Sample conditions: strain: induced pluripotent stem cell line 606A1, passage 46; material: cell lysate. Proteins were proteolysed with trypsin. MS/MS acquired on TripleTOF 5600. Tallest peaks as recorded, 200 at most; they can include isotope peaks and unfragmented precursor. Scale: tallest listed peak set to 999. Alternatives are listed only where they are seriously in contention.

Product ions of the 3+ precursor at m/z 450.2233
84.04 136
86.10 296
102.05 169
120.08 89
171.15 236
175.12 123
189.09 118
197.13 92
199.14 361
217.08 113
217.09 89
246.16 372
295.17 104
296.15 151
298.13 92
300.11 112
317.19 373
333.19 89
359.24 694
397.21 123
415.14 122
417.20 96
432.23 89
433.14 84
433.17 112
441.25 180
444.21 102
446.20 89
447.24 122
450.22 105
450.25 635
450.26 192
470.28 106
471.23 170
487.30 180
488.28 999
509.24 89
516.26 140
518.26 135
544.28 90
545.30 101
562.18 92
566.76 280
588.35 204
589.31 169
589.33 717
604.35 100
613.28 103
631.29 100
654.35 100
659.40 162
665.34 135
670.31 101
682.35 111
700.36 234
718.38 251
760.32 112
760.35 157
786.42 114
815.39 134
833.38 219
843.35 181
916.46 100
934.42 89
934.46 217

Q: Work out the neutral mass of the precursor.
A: 1347.648 Da, found by subtracting 1.00728 from the m/z and multiplying the difference by 3.

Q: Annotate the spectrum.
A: y4 (488.28), y5 (589.33), y3 (359.24), y2 (246.16), b2 (199.14), imm(L/I) (86.10), y10-H2O(2+) (566.76), y6 (718.38), a2 (171.15), y6-H2O (700.36), y8 (934.46), b7 (760.35), b5 (516.26), imm(E-H2O) (84.04), y7-H2O (815.39), y1 (175.12), b4-H2O (397.21), y4-H2O (470.28), y5(2+) (295.17), b6-H2O (613.28), b6 (631.29), y7(2+) (417.20)

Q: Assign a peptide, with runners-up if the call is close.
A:
1. VVTDTDETELAR (99%)

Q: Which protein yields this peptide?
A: Eukaryotic translation initiation factor 2 subunit 1 (EIF2S1, P05198), residues 277 to 288.

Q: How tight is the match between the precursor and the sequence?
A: The calculated m/z is 450.2245, so the error is -2.8 ppm.

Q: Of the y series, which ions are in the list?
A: y1, y2, y3, y4, y5, y6, y7 and y8.

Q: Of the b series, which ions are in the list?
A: b2, b5, b6 and b7.